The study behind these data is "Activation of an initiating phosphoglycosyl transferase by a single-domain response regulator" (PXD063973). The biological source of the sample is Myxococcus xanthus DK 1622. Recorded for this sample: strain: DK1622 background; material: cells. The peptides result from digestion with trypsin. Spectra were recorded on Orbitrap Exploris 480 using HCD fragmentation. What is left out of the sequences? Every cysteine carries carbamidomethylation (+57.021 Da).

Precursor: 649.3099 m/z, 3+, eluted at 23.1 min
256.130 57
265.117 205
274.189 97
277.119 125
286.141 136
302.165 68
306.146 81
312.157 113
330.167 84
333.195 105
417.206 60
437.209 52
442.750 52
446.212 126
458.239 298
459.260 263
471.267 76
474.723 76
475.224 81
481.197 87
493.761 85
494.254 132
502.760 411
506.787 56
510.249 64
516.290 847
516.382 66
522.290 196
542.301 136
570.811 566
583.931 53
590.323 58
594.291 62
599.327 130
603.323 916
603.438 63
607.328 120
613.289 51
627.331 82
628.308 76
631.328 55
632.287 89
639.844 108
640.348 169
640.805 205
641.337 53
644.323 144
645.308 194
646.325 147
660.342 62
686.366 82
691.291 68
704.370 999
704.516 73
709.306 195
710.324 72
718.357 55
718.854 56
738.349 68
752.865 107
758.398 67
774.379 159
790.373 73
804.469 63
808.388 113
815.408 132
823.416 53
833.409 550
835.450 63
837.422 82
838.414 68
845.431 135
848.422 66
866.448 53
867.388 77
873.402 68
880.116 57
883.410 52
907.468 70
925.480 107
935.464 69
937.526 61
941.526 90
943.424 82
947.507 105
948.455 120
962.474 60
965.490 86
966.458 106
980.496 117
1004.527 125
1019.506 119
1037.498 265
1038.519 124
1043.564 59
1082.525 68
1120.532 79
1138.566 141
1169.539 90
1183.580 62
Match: VETYTDVTGFETSGGQVR (very high, 99%)
Theoretical neutral mass: 1944.9065 Da
Precursor mass error: +0.7 ppm
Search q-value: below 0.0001
Protein's organism: Myxococcus xanthus
Measured neutral mass: 1944.908 Da
Order not shown by the fragments: V1-T3, Y4-D6, G15-Q16, V17-R18
What each peak is:
265.117 → int TY
274.189 → y2
277.119 → int FE
302.165 → y6 2+
306.146 → int TGF
312.157 → b3-H2O
330.167 → b3
417.206 → y8 2+
459.260 → y4
475.224 → b4-H2O
481.197 → int TYTD
510.249 → y10-H2O 2+
516.290 → y5
603.323 → y6
686.366 → y7-H2O
691.291 → b6-H2O
704.370 → y7
709.306 → b6
718.357 → y14-H2O 2+
718.854 → y14-H2O 2+ 13C
790.373 → b7-H2O
808.388 → b7
815.408 → y8-H2O
833.409 → y8
962.474 → y9-H2O
966.458 → b9
980.496 → y9
1019.506 → y10-H2O
1037.498 → y10
1120.532 → y11-H2O
1138.566 → y11